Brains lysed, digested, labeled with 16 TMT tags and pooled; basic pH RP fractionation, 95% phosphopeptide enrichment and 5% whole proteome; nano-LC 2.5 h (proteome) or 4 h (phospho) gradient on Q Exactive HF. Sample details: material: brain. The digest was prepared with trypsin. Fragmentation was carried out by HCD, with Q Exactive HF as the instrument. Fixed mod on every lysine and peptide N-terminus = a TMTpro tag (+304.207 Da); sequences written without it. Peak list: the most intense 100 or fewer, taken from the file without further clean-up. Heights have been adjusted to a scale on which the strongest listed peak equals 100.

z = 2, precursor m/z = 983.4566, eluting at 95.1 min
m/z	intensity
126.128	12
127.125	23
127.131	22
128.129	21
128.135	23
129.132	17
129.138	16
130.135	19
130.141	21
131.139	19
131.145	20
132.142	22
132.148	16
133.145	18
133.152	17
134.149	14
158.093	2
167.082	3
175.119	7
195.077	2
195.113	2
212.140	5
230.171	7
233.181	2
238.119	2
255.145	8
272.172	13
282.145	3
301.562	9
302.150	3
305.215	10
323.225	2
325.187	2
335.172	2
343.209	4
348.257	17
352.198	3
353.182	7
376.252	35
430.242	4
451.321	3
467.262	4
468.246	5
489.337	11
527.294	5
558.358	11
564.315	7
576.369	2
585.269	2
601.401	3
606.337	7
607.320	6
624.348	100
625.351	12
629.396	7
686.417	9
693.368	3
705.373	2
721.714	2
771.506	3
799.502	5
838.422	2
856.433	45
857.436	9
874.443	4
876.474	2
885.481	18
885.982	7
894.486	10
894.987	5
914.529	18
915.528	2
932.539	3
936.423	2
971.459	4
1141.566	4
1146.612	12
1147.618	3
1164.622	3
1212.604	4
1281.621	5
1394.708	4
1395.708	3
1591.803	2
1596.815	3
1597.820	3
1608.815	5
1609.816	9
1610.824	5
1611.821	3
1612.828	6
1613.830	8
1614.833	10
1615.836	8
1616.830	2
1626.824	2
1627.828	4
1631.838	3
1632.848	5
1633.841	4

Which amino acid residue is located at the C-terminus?
R, arginine.

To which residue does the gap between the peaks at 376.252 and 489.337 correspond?
A gap of 113.085 fits leucine or isoleucine (L/I), residue mass 113.084.

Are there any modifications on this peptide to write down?
Affirmative: phosphorylation on S3 and phosphorylation on S9.

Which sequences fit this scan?
1) ALS[Phospho]AGLDYS[Phospho]PPSAPR - 0.99

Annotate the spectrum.
126.128 = reporter, 127.125 = reporter, 127.131 = reporter, 128.129 = reporter, 128.135 = reporter, 129.132 = reporter, 129.138 = reporter, 130.135 = reporter, 130.141 = reporter, 131.139 = reporter, 131.145 = reporter, 132.142 = reporter, 132.148 = reporter, 133.145 = reporter, 133.152 = reporter, 134.149 = reporter, 158.093 = y1-NH3, 175.119 = y1, 195.113 = int PP, 255.145 = y2-NH3, 272.172 = y2, 282.145 = int PPS, 305.215 = intact tag, 343.209 = y3, 348.257 = a1, 353.182 = int PPSA, 376.252 = b1, 430.242 = y4, 489.337 = b2, 527.294 = y5, 558.358 = b3-H3PO4, 606.337 = y6-H2O, 607.320 = y6-NH3, 624.348 = y6, 625.351 = y6 M+1, 629.396 = b4-H3PO4, 686.417 = b5-H3PO4, 693.368 = y7-H3PO4, 799.502 = b6-H3PO4, 856.433 = y8-H3PO4, 857.436 = y8-H3PO4 M+1, 914.529 = b7-H3PO4, 915.528 = b7-H3PO4 M+1, 971.459 = y9-H3PO4, 1141.566 = y11-H3PO4, 1212.604 = y12-H3PO4

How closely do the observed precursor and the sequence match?
The mass error is +0.8 ppm, as the calculated m/z is 983.4558.

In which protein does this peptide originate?
Ataxin-1 (Atxn1, P54254), residues 79 to 93.